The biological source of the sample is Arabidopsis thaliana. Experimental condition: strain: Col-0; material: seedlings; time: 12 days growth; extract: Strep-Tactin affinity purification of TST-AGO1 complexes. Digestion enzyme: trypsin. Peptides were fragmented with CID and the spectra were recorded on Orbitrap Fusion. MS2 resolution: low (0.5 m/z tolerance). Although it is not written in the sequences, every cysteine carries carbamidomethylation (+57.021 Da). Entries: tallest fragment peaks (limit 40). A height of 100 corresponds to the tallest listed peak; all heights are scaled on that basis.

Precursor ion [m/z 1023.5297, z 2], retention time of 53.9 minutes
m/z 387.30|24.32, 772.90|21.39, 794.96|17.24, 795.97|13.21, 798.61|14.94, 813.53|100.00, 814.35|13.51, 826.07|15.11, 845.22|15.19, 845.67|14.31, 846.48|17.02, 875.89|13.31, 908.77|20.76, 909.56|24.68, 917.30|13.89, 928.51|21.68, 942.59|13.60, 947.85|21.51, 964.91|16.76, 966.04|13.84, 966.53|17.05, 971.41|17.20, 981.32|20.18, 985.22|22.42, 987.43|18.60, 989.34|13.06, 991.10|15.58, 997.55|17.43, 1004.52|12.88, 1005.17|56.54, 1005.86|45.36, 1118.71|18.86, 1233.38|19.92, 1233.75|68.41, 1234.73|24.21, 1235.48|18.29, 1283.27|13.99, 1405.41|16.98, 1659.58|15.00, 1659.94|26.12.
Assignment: AVSGRPGGCYLDIPTDVLR
Conf.: 0.90
Modifications: only the fixed ones
Elemental formula: C88H144N26O28S
Precursor mass error: +4.1 ppm
Cleavages seen: 5 of 18
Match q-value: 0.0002
Observed mass: 2045.045 Da
Peak labels:
387.30	y3
772.90	b15++
813.53	y7
814.35	y7 iso1
928.51	y8
987.43	b10-H2O
1005.17	b10
1118.71	b11
1233.75	b12
1234.73	b12 iso1
1659.94	b16